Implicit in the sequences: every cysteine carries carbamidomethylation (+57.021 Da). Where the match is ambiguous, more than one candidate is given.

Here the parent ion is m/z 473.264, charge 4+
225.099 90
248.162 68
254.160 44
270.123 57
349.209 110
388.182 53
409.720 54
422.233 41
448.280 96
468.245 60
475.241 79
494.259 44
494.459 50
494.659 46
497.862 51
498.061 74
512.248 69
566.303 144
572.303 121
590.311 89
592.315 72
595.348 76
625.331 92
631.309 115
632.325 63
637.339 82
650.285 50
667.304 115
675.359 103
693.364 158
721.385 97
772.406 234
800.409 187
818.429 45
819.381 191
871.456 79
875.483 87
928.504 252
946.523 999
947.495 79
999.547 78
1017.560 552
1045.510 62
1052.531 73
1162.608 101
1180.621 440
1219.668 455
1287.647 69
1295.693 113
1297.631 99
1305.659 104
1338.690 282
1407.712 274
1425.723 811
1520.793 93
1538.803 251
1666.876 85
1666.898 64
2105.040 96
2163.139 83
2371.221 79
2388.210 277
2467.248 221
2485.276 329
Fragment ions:
mz,ion
1425.723,b13-NH3+
1219.668,y10+
572.303,b6+
1295.693,b12+
349.209,y3+
448.280,y4+
475.241,y8-NH3++
595.348,y5+
248.162,y2+
Peptide candidates:
  AIKDSGVPREELFVTTK, probability 0.90
Share of listed intensity explained: 20% | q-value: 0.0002 | Protein: Glycerol 2-dehydrogenase (NADP(+)) (GCY1, Q5ADT4) | Taxon: Candida albicans | Precursor neutral mass: 1889.027 Da | Order not fixed by the main ion series: A1-G6, P8-L12, T16-K17

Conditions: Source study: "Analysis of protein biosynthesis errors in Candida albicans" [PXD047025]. The sample is from Candida albicans. The study develops mass spectrometry and bioinformatics pipelines to detect low-level amino acid misincorporation across the Candida albicans proteome. It compares a wild-type strain with an engineered strain that misincorporates leucine at high levels at CUG codons. Each lysate was split into 8 gel fractions, and the fractions were reinjected using exclusion lists. Sample details: strain: T0; genotype: wild type; material: cells; medium: YPD; time: exponential phase (OD 1.0-1.5). Protein cleavage by trypsin. The data come from Q Exactive.